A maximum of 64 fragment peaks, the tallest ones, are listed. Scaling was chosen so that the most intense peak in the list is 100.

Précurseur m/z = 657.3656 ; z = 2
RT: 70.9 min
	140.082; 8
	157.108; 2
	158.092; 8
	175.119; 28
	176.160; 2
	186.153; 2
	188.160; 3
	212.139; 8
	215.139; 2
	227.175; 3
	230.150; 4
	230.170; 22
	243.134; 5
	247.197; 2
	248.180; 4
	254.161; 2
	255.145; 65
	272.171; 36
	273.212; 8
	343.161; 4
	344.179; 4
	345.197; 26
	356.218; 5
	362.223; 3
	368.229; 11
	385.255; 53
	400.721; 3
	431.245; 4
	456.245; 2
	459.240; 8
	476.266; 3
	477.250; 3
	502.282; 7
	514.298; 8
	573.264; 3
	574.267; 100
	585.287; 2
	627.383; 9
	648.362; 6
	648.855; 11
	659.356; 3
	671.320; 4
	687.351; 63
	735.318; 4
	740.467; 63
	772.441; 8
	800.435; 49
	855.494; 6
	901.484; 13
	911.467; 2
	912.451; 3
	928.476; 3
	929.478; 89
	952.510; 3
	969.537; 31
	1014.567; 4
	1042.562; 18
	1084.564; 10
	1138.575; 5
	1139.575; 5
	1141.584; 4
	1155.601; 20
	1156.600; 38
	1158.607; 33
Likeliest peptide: [+229.1629]-DNDLLELPR, firm, 99%
Modifications: a TMT 6/10/11-plex tag on the N-terminus | Share of listed intensity explained: 81% | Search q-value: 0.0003 | From protein: Ras suppressor protein 1 (ics, Q9V428) | Taxon: Drosophila melanogaster
Peak identities: y1 at 175.119, y2 at 272.171, y3 at 385.255, y4 at 514.298, y5 at 627.383, y6 at 740.467, y7 at 855.494, y8 at 969.537, b1 at 345.197, b2 at 459.240, b3 at 574.267, b4 at 687.351, b5 at 800.435, b6 at 929.478, b7 at 1042.562, y1-H2O at 157.108, y1-NH3 at 158.092, y2-H2O at 254.161, y2-NH3 at 255.145, y3-NH3 at 368.229, y6-NH3++ at 362.223, y8-NH3 at 952.510, y8-H2O++ at 476.266, b6-H2O at 911.467, b6-NH3 at 912.451, a2 at 431.245, a4 at 659.356, a5 at 772.441, a6 at 901.484, a7 at 1014.567, p-H2O++ at 648.362, p-NH3++ at 648.855, internal LE-CO at 215.139, internal LL at 227.175, internal LE at 243.134, internal NDL at 343.161, internal LLE at 356.218, internal NDLL at 456.245, cleaved tag at 230.170

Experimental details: The material is from Drosophila melanogaster. Protease for the digest: trypsin. The peptide ions were fragmented by HCD; the mass spectrometer was Orbitrap Fusion.